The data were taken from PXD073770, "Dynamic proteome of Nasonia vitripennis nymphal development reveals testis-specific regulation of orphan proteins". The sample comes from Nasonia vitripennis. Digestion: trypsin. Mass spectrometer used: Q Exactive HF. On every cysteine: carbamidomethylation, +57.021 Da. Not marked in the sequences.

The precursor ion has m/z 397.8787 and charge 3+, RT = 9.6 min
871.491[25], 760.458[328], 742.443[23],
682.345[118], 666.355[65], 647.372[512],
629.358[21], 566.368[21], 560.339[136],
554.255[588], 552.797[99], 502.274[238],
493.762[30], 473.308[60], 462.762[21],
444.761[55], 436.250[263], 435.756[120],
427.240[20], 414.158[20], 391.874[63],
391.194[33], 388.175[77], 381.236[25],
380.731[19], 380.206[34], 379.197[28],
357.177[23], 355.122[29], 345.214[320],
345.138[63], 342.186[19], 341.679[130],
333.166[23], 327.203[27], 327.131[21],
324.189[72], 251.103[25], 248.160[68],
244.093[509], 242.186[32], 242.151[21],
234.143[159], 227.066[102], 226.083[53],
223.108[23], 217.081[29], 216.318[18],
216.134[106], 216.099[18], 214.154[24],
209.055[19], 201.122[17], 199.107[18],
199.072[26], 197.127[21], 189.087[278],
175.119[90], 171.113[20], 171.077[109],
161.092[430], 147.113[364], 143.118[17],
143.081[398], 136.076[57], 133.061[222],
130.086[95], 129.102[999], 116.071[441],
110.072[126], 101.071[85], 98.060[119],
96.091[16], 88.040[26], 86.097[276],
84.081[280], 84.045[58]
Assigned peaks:
147.113	y1
248.160	y2
345.214	y3
473.308	y4
560.339	y5
647.372	y6
324.189	y6^2
760.458	y7
380.731	y7^2
444.761	y8^2
502.274	y9^2
552.797	y10^2
189.087	b2
129.102	y1-H2O
130.086	y1-NH3
116.071	y2-NH3^2
327.203	y3-H2O
629.358	y6-H2O
742.443	y7-H2O
871.491	y8-NH3
435.756	y8-H2O^2
436.250	y8-NH3^2
493.762	y9-NH3^2
171.077	b2-H2O
414.158	b4-H2O
161.092	a2
391.874	precursor-H2O^3
171.113	internal-PT-CO
199.072	internal-TD-H2O
199.107	internal-PT
201.122	internal-LS
214.154	internal-QL-CO
216.099	internal-DQ-CO
216.134	internal-SK
217.081	internal-TD
242.151	internal-QL
244.093	internal-DQ
327.131	internal-TDQ-H2O
345.138	internal-TDQ
357.177	internal-DQL
84.045	imm Q-NH3
84.081	imm K-NH3
86.097	imm L/I
88.040	imm D
101.071	imm Q
Sequences that fit:
* STDQLSSKPTK (confident, 99%)
Modifications: none; Calculated monoisotopic mass: 1190.6143 Da; Cleavages seen: 10 of 10; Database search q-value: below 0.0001; Residues the ladder does not order: none